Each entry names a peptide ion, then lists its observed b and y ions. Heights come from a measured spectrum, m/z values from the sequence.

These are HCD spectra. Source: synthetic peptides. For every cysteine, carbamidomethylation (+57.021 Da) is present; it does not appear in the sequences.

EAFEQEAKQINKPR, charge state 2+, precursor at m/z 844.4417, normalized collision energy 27
MZ:175.119, int:0.130, ann:y1
MZ:201.087, int:0.251, ann:b2
MZ:272.172, int:0.842, ann:y2
MZ:348.155, int:0.190, ann:b3
MZ:400.267, int:0.329, ann:y3
MZ:477.198, int:0.117, ann:b4
MZ:514.310, int:0.499, ann:y4
MZ:606.346, int:0.527, ann:y10^2+
MZ:627.394, int:0.396, ann:y5
MZ:670.868, int:0.223, ann:y11^2+
MZ:734.299, int:0.205, ann:b6
MZ:744.402, int:0.924, ann:y12^2+
MZ:755.452, int:0.866, ann:y6
MZ:779.920, int:0.407, ann:y13^2+
MZ:805.336, int:0.232, ann:b7
MZ:883.547, int:0.698, ann:y7
MZ:954.584, int:1.000, ann:y8
MZ:1061.490, int:0.211, ann:b9
MZ:1083.627, int:0.673, ann:y9
MZ:1174.574, int:0.143, ann:b10
MZ:1211.686, int:0.478, ann:y10
MZ:1340.728, int:0.200, ann:y11
MZ:1416.712, int:0.328, ann:b12

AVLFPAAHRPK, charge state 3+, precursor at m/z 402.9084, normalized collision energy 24
MZ:147.113, int:0.006, ann:y1
MZ:171.113, int:0.175, ann:b2
MZ:244.166, int:0.017, ann:y2
MZ:269.166, int:0.002, ann:y4^2+
MZ:284.197, int:0.022, ann:b3
MZ:304.685, int:0.010, ann:y5^2+
MZ:340.204, int:0.014, ann:y6^2+
MZ:388.730, int:1.000, ann:y7^2+
MZ:400.267, int:0.014, ann:y3
MZ:462.264, int:0.337, ann:y8^2+
MZ:518.806, int:0.799, ann:y9^2+
MZ:537.326, int:0.036, ann:y4
MZ:568.340, int:0.049, ann:y10^2+
MZ:608.363, int:0.042, ann:y5
MZ:679.400, int:0.037, ann:y6
MZ:776.453, int:0.181, ann:y7
MZ:923.521, int:0.003, ann:y8

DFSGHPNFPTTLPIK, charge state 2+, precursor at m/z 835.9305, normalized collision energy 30
MZ:147.113, int:0.207, ann:y1
MZ:260.197, int:0.059, ann:y2
MZ:263.103, int:0.031, ann:b2
MZ:357.250, int:0.760, ann:y3
MZ:470.334, int:0.081, ann:y4
MZ:500.220, int:0.010, ann:b9^2+
MZ:544.215, int:0.550, ann:b5
MZ:564.327, int:0.041, ann:y10^2+
MZ:571.381, int:0.027, ann:y5
MZ:601.267, int:0.024, ann:b11^2+
MZ:632.856, int:0.091, ann:y11^2+
MZ:641.268, int:0.013, ann:b6
MZ:657.809, int:0.011, ann:b12^2+
MZ:661.367, int:0.045, ann:y12^2+
MZ:704.883, int:0.112, ann:y13^2+
MZ:706.336, int:0.024, ann:b13^2+
MZ:755.311, int:0.050, ann:b7
MZ:769.482, int:0.161, ann:y7
MZ:778.417, int:0.121, ann:y14^2+
MZ:902.379, int:0.208, ann:b8
MZ:916.550, int:0.058, ann:y8
MZ:1030.593, int:0.063, ann:y9
MZ:1100.480, int:0.031, ann:b10
MZ:1127.646, int:1.000, ann:y10
MZ:1201.527, int:0.082, ann:b11
MZ:1264.705, int:0.012, ann:y11
MZ:1314.611, int:0.327, ann:b12
MZ:1408.758, int:0.011, ann:y13
MZ:1524.748, int:0.044, ann:b14

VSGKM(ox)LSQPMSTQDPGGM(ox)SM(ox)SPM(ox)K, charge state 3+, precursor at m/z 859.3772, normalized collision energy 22
MZ:391.201, int:0.093, ann:y3
MZ:478.233, int:0.091, ann:y4
MZ:535.719, int:0.997, ann:y10^2+
MZ:538.267, int:0.086, ann:b10^2+
MZ:593.233, int:0.097, ann:y11^2+
MZ:625.268, int:0.048, ann:y5
MZ:696.336, int:0.174, ann:b13^2+
MZ:707.786, int:0.064, ann:y13^2+
MZ:712.300, int:0.066, ann:y6
MZ:719.376, int:0.059, ann:b7
MZ:751.302, int:0.071, ann:y14^2+
MZ:753.850, int:0.459, ann:b14^2+
MZ:847.434, int:0.598, ann:b8
MZ:859.398, int:1.000, ann:b17^2+
MZ:865.349, int:0.405, ann:y16^2+
MZ:916.357, int:0.078, ann:y8
MZ:973.379, int:0.104, ann:y9
MZ:1049.949, int:0.040, ann:b20^2+
MZ:1070.432, int:0.723, ann:y10
MZ:1075.527, int:0.162, ann:b10
MZ:1185.458, int:0.211, ann:y11
MZ:1506.693, int:0.195, ann:b14

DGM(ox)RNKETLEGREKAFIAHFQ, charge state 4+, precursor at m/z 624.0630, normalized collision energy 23
MZ:147.076, int:0.252, ann:y1
MZ:294.145, int:0.103, ann:y2
MZ:424.190, int:0.055, ann:b7^2+
MZ:474.714, int:0.025, ann:b8^2+
MZ:549.626, int:0.020, ann:y14^3+
MZ:554.274, int:0.013, ann:b14^3+
MZ:577.953, int:0.017, ann:b15^3+
MZ:592.641, int:0.031, ann:y15^3+
MZ:623.838, int:1.000, ann:y10^2+
MZ:626.976, int:0.021, ann:b16^3+
MZ:652.349, int:0.038, ann:y11^2+
MZ:664.670, int:0.016, ann:b17^3+
MZ:688.349, int:0.036, ann:b18^3+
MZ:716.870, int:0.043, ann:y12^2+
MZ:718.330, int:0.022, ann:b6
MZ:725.387, int:0.026, ann:y18^3+
MZ:734.036, int:0.151, ann:b19^3+
MZ:773.412, int:0.042, ann:y13^2+
MZ:774.399, int:0.016, ann:y19^3+
MZ:783.059, int:0.109, ann:b20^3+
MZ:823.936, int:0.058, ann:y14^2+
MZ:888.457, int:0.040, ann:y15^2+

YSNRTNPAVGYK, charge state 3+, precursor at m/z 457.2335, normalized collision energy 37
MZ:147.113, int:0.927, ann:y1
MZ:251.103, int:0.080, ann:b2
MZ:261.127, int:0.030, ann:b4^2+
MZ:310.176, int:0.470, ann:y2
MZ:317.682, int:0.142, ann:y6^2+
MZ:367.198, int:1.000, ann:y3
MZ:368.672, int:0.065, ann:b6^2+
MZ:417.199, int:0.040, ann:b7^2+
MZ:466.266, int:0.667, ann:y4
MZ:503.277, int:0.026, ann:y9^2+
MZ:521.247, int:0.129, ann:b4
MZ:537.303, int:0.319, ann:y5
MZ:560.299, int:0.123, ann:y10^2+
MZ:603.815, int:0.352, ann:y11^2+
MZ:622.294, int:0.156, ann:b5
MZ:634.356, int:0.356, ann:y6
MZ:736.337, int:0.683, ann:b6
MZ:748.399, int:0.022, ann:y7
MZ:849.446, int:0.033, ann:y8
MZ:904.427, int:0.040, ann:b8
MZ:1060.517, int:0.062, ann:b10

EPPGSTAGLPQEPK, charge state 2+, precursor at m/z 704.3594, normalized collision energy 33
MZ:147.113, int:0.062, ann:y1
MZ:227.103, int:0.093, ann:b2
MZ:244.166, int:0.376, ann:y2
MZ:324.155, int:0.020, ann:b3
MZ:373.208, int:0.054, ann:y3
MZ:501.267, int:0.029, ann:y4
MZ:591.312, int:0.180, ann:y12^2+
MZ:598.320, int:1.000, ann:y5
MZ:639.838, int:0.280, ann:y13^2+
MZ:711.404, int:0.068, ann:y6
MZ:768.425, int:0.342, ann:y7
MZ:810.399, int:0.045, ann:b9
MZ:839.462, int:0.255, ann:y8
MZ:940.510, int:0.245, ann:y9
MZ:1027.542, int:0.103, ann:y10
MZ:1035.510, int:0.028, ann:b11
MZ:1084.563, int:0.149, ann:y11
MZ:1181.616, int:0.449, ann:y12

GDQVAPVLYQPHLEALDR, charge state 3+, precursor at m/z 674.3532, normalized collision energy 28
MZ:173.056, int:0.051, ann:b2
MZ:175.119, int:0.070, ann:y1
MZ:301.114, int:0.308, ann:b3
MZ:400.183, int:0.162, ann:b4
MZ:427.230, int:0.017, ann:y7^2+
MZ:471.220, int:0.143, ann:b5
MZ:474.267, int:0.018, ann:y4
MZ:475.756, int:0.059, ann:y8^2+
MZ:539.786, int:0.011, ann:y9^2+
MZ:603.310, int:0.034, ann:y5
MZ:621.317, int:0.094, ann:y10^2+
MZ:677.859, int:0.209, ann:y11^2+
MZ:727.394, int:0.052, ann:y12^2+
MZ:775.920, int:1.000, ann:y13^2+
MZ:811.438, int:0.550, ann:y14^2+
MZ:853.453, int:0.073, ann:y7
MZ:860.973, int:0.098, ann:y15^2+
MZ:950.505, int:0.478, ann:y8
MZ:1078.564, int:0.118, ann:y9
MZ:1241.627, int:0.110, ann:y10
MZ:1354.711, int:0.054, ann:y11

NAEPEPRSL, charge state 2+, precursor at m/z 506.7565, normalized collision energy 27
MZ:132.102, int:0.003, ann:y1
MZ:186.087, int:0.303, ann:b2
MZ:219.134, int:0.005, ann:y2
MZ:236.648, int:0.003, ann:y4^2+
MZ:315.130, int:0.300, ann:b3
MZ:349.695, int:0.136, ann:y6^2+
MZ:375.235, int:0.004, ann:y3
MZ:472.288, int:0.177, ann:y4
MZ:601.330, int:0.019, ann:y5
MZ:698.383, int:1.000, ann:y6
MZ:827.426, int:0.152, ann:y7
MZ:898.463, int:0.007, ann:y8

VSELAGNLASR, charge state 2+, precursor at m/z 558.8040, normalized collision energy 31
MZ:175.119, int:0.034, ann:y1
MZ:187.108, int:0.163, ann:b2
MZ:262.151, int:0.079, ann:y2
MZ:316.150, int:0.200, ann:b3
MZ:333.188, int:0.108, ann:y3
MZ:344.690, int:0.014, ann:y7^2+
MZ:429.234, int:0.053, ann:b4
MZ:446.272, int:0.086, ann:y4
MZ:465.754, int:0.004, ann:y9^2+
MZ:500.271, int:0.036, ann:b5
MZ:509.270, int:0.012, ann:y10^2+
MZ:560.315, int:0.102, ann:y5
MZ:617.337, int:0.816, ann:y6
MZ:671.336, int:0.039, ann:b7
MZ:688.374, int:1.000, ann:y7
MZ:784.420, int:0.018, ann:b8
MZ:801.458, int:0.463, ann:y8
MZ:930.500, int:0.256, ann:y9
MZ:1017.532, int:0.228, ann:y10

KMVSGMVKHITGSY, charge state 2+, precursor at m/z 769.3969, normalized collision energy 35
MZ:182.081, int:0.899, ann:y1
MZ:260.143, int:0.460, ann:b2
MZ:269.113, int:0.612, ann:y2
MZ:326.135, int:0.143, ann:y3
MZ:359.211, int:0.752, ann:b3
MZ:427.182, int:0.173, ann:y4
MZ:446.243, int:0.283, ann:b4
MZ:503.265, int:0.160, ann:b5
MZ:556.309, int:0.169, ann:b10^2+
MZ:590.295, int:0.147, ann:y11^2+
MZ:634.305, int:0.293, ann:b6
MZ:635.344, int:0.143, ann:b12^2+
MZ:677.325, int:1.000, ann:y6
MZ:733.374, int:0.419, ann:b7
MZ:805.420, int:0.411, ann:y7
MZ:904.489, int:0.187, ann:y8
MZ:998.527, int:0.278, ann:b9
MZ:1092.551, int:0.329, ann:y10
MZ:1111.611, int:0.316, ann:b10
MZ:1179.583, int:0.550, ann:y11
MZ:1278.651, int:0.291, ann:y12

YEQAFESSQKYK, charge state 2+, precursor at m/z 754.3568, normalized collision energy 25
MZ:147.113, int:0.132, ann:y1
MZ:293.113, int:0.432, ann:b2
MZ:310.176, int:0.245, ann:y2
MZ:421.172, int:0.520, ann:b3
MZ:438.271, int:0.100, ann:y3
MZ:492.209, int:0.337, ann:b4
MZ:508.756, int:0.015, ann:y8^2+
MZ:544.275, int:0.031, ann:y9^2+
MZ:566.330, int:0.049, ann:y4
MZ:608.304, int:1.000, ann:y10^2+
MZ:639.277, int:0.131, ann:b5
MZ:653.362, int:0.130, ann:y5
MZ:672.825, int:0.323, ann:y11^2+
MZ:681.304, int:0.014, ann:b11^2+
MZ:740.394, int:0.457, ann:y6
MZ:768.320, int:0.105, ann:b6
MZ:855.352, int:0.024, ann:b7
MZ:869.436, int:0.455, ann:y7
MZ:942.384, int:0.013, ann:b8
MZ:1016.505, int:0.596, ann:y8
MZ:1070.443, int:0.022, ann:b9
MZ:1087.542, int:0.501, ann:y9
MZ:1215.600, int:0.231, ann:y10
MZ:1344.643, int:0.022, ann:y11
MZ:1361.601, int:0.086, ann:b11

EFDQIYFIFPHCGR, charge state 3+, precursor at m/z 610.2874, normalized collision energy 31
MZ:175.119, int:0.024, ann:y1
MZ:232.140, int:0.019, ann:y2
MZ:265.119, int:0.146, ann:y4^2+
MZ:277.118, int:0.051, ann:b2
MZ:313.645, int:0.249, ann:y5^2+
MZ:387.179, int:0.239, ann:y6^2+
MZ:392.171, int:0.087, ann:y3
MZ:443.721, int:0.099, ann:y7^2+
MZ:517.255, int:0.183, ann:y8^2+
MZ:529.230, int:0.081, ann:y4
MZ:598.787, int:0.255, ann:y9^2+
MZ:626.283, int:1.000, ann:y5
MZ:633.288, int:0.020, ann:b5
MZ:655.329, int:0.076, ann:y10^2+
MZ:719.346, int:0.008, ann:b11^2+
MZ:719.358, int:0.008, ann:y11^2+
MZ:773.351, int:0.554, ann:y6
MZ:776.872, int:0.031, ann:y12^2+
MZ:796.351, int:0.010, ann:b6
MZ:886.435, int:0.267, ann:y7
MZ:943.420, int:0.011, ann:b7
MZ:1033.504, int:0.178, ann:y8
MZ:1196.567, int:0.114, ann:y9
MZ:1309.651, int:0.011, ann:y10

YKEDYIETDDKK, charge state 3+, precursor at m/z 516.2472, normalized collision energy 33
MZ:138.108, int:0.029, ann:y2^2+
MZ:147.113, int:0.126, ann:y1
MZ:195.621, int:0.013, ann:y3^2+
MZ:268.621, int:0.022, ann:b4^2+
MZ:275.208, int:0.530, ann:y2
MZ:292.166, int:0.146, ann:b2
MZ:303.658, int:0.104, ann:y5^2+
MZ:368.180, int:0.049, ann:y6^2+
MZ:390.235, int:0.237, ann:y3
MZ:421.208, int:0.069, ann:b3
MZ:424.722, int:0.042, ann:y7^2+
MZ:505.262, int:0.237, ann:y4
MZ:506.253, int:0.061, ann:y8^2+
MZ:536.235, int:0.310, ann:b4
MZ:563.767, int:0.016, ann:y9^2+
MZ:606.309, int:0.751, ann:y5
MZ:628.288, int:0.090, ann:y10^2+
MZ:692.336, int:0.132, ann:y11^2+
MZ:699.298, int:0.833, ann:b5
MZ:735.352, int:1.000, ann:y6
MZ:812.383, int:0.213, ann:b6
MZ:848.436, int:0.119, ann:y7
MZ:941.425, int:0.049, ann:b7
MZ:1011.499, int:0.034, ann:y8
MZ:1126.526, int:0.016, ann:y9
MZ:1255.569, int:0.012, ann:y10